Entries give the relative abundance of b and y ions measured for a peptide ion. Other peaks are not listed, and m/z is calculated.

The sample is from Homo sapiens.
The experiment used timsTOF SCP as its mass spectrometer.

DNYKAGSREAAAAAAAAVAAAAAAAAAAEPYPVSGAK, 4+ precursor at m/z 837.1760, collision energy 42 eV
261.1214 83 b4 2+
361.1976 74 y7 2+
362.2034 67 y4
461.2718 60 y5
474.2453 20 y9 2+
511.2385 35 b9 2+
521.2354 45 b4
545.2824 51 y11 2+
558.3246 14 y6
582.2756 56 b11 2+
616.3195 64 y13 2+
617.7942 55 b12 2+
653.3127 43 b13 2+
688.8313 58 b14 2+
721.3879 16 y7
724.3499 7 b15 2+
758.3937 100 y17 2+
759.8684 69 b16 2+
795.3870 72 b17 2+
818.4407 35 y8
829.4308 27 y19 2+
844.9212 7 b18 2+
880.4398 9 b19 2+
915.9583 45 b20 2+
947.4833 30 y9
951.4769 43 b21 2+
986.9954 35 b22 2+
1018.5204 40 y10
1089.5575 24 y11
1092.5068 18 b10
1160.5946 52 y12
1163.5439 40 b11
1231.6317 31 y13

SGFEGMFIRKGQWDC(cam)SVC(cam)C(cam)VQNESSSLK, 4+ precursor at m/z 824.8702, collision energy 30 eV
292.1292 30 b3
347.2289 10 y3
382.6929 76 y7 2+
421.1718 57 b4
446.7222 88 y8 2+
496.2564 76 y9 2+
521.2930 40 y5
576.2717 90 y10 2+
650.3356 43 y6
656.2870 88 y11 2+
669.8348 73 b12 2+
756.3021 32 b7
764.3785 90 y7
820.3879 66 b14 2+
829.3525 89 y14 2+
892.4371 45 y8
943.9193 38 b16 2+
991.5055 47 y9
993.4535 39 b17 2+
1025.4873 40 b9
1073.4688 100 b18 2+
1151.5361 23 y10
1153.4841 33 b19 2+
1153.5823 39 b10
1311.5668 10 y11

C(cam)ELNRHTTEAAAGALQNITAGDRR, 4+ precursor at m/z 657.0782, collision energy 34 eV
290.0805 27 b2
331.2201 33 y2
403.1646 32 b3
405.6874 45 b6 2+
451.7438 43 y8 2+
456.2112 36 b7 2+
506.7351 10 b8 2+
515.7731 23 y9 2+
517.2075 22 b4
571.2564 51 b9 2+
572.3151 35 y10 2+
574.3056 5 y5
606.7750 100 b10 2+
636.3444 31 y12 2+
642.2935 33 b11 2+
671.8629 68 y13 2+
673.3086 26 b5
675.3533 5 y6
706.3228 71 b13 2+
707.3815 16 y14 2+
741.8414 49 b14 2+
742.9000 31 y15 2+
807.4213 23 y16 2+
810.3676 22 b6
857.9452 24 y17 2+
902.4802 26 y8
919.4341 20 b17 2+

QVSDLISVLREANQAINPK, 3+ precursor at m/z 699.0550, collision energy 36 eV
228.1343 39 b2
244.1656 87 y2
358.2085 58 y3
428.2378 58 y8 2+
471.2926 64 y4
542.3297 53 y5
543.2773 41 b5
556.3271 53 b10 2+
627.3517 30 y11 2+
656.3670 44 b12 2+
670.3882 54 y6
676.8859 68 y12 2+
720.4019 72 y13 2+
743.3934 100 b7
776.9439 47 y14 2+
784.4312 48 y7
833.4860 56 y15 2+
890.9995 60 y16 2+
926.4998 52 b17 2+
934.5154 87 y17 2+

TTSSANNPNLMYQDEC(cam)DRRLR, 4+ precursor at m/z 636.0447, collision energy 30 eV
290.1347 34 b3
377.1667 33 b4
444.3041 34 y3
448.2038 19 b5
502.7563 40 y7 2+
560.2698 36 y8 2+
562.2467 41 b6
600.4052 82 y4
624.2991 24 y9 2+
705.8307 100 y10 2+
771.3510 36 y11 2+
827.8931 37 y12 2+
884.9145 29 y13 2+
887.3854 50 b9
933.4409 44 y14 2+
990.4623 25 y15 2+
1004.5054 38 y7
1047.4838 38 y16 2+

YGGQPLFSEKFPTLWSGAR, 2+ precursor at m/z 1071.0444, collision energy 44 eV
278.1135 58 b3
303.1775 55 y3
390.2096 38 y4
406.1721 71 b4
503.2249 100 b5
576.2889 49 y5
616.3090 43 b6
689.3729 43 y6
763.3774 52 b7
850.4094 75 b8
887.4734 76 y8
1162.6367 67 y10

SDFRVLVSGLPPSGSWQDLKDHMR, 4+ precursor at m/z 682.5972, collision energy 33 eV
306.1594 88 y2
350.1347 55 b3
400.2158 64 y6 2+
443.2184 91 y3
481.2587 43 b9 2+
506.2358 45 b4
537.8007 28 b10 2+
558.2453 41 y4
605.3042 34 b5
686.3403 29 y5
686.8250 23 y11 2+
718.3882 29 b6
730.3410 59 y12 2+
750.3963 83 b15 2+
778.8674 100 y13 2+
799.4243 35 y6
827.3937 32 y14 2+
843.4359 14 b16 2+
907.4652 20 b17 2+
914.4512 44 y7
961.5101 37 b9
1005.4967 47 y18 2+
1042.5099 7 y8
1074.5942 49 b10

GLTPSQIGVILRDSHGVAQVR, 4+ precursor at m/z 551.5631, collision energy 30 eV
272.1605 38 b3
402.2459 43 y3
456.2453 90 b5
473.2831 54 y4
562.7996 80 y10 2+
572.3515 51 y5
619.3416 20 y11 2+
629.3729 88 y6
675.8837 98 y12 2+
675.8906 63 b13 2+
725.4178 57 y13 2+
753.9286 78 y14 2+
810.4706 100 y15 2+
853.4639 42 y8
865.9810 24 b17 2+
918.0159 10 y17 2+
966.5423 38 y18 2+
968.4908 41 y9

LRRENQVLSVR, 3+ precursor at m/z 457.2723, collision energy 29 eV
270.1924 42 b2
274.1874 55 y2
335.1932 37 b5 2+
361.2194 81 y3
399.2225 23 b6 2+
408.2403 72 y7 2+
426.2935 51 b3
448.7567 42 b7 2+
474.3035 72 y4
505.2987 86 b8 2+
548.8147 100 b9 2+
550.8122 40 y9 2+
555.3362 19 b4
573.3719 27 y5
598.3489 62 b10 2+
669.3791 32 b5
701.4304 53 y6
815.4734 40 y7

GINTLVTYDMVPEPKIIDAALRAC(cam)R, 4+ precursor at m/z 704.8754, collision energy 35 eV
285.1557 36 b3
386.2034 53 b4
409.2267 39 y7 2+
499.2875 34 b5
523.2822 100 y9 2+
562.2878 34 y4
598.3559 34 b6
643.8717 37 y11 2+
675.3719 7 y5
692.3981 61 y12 2+
805.4458 54 y14 2+
817.4461 31 y7
854.9800 40 y15 2+
862.4669 35 b8
920.5002 16 y16 2+
978.0137 31 y17 2+
1059.5454 50 y18 2+

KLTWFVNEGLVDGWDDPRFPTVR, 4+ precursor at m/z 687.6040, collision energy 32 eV
310.1818 17 y5 2+
343.2340 20 b3
436.7587 100 y7 2+
472.2878 25 y4
494.2722 33 y8 2+
509.7715 29 b8 2+
529.3133 7 b4
538.2822 26 b9 2+
551.7856 30 y9 2+
594.8242 30 b10 2+
619.3562 33 y5
644.8253 51 y10 2+
673.3360 39 y11 2+
676.3817 30 b5
730.8495 89 y12 2+
775.4501 15 b6
775.4573 44 y6
780.3837 40 y13 2+
836.9257 56 y14 2+
865.4365 24 y15 2+
889.4930 20 b7
1018.5356 22 b8
1075.5571 15 b9
1188.6411 21 b10